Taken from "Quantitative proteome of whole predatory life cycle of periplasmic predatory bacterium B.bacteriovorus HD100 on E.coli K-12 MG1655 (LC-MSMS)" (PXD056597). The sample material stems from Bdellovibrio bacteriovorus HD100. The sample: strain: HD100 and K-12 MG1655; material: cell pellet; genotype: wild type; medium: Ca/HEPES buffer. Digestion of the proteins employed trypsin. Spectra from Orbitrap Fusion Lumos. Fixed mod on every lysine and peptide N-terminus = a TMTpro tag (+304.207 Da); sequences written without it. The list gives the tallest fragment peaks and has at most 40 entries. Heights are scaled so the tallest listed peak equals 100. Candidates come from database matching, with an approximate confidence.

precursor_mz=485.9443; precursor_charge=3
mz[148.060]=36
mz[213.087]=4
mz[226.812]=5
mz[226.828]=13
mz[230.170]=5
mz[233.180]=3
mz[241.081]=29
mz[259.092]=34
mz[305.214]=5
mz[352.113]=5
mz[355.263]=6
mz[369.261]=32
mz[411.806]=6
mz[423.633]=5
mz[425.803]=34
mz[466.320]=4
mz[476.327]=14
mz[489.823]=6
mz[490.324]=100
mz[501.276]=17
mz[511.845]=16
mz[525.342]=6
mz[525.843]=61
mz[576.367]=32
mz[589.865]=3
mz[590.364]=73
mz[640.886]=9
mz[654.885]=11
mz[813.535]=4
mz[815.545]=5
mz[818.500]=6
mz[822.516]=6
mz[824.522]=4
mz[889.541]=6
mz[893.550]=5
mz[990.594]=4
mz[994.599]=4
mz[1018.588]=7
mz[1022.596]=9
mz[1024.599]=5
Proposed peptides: {"KLEAEEE": "60%", "KIEAEEE": "35%"}
Neutral mass: 1454.811 Da
Identified fragments for the leading candidate: 148.060 y(1)+, 259.092 y(2)-H2O+, 305.214 cleaved tag, 369.261 b(1)++, 425.803 b(2)++, 490.324 b(3)++, 525.843 b(4)++, 590.364 b(5)++, 654.885 b(6)++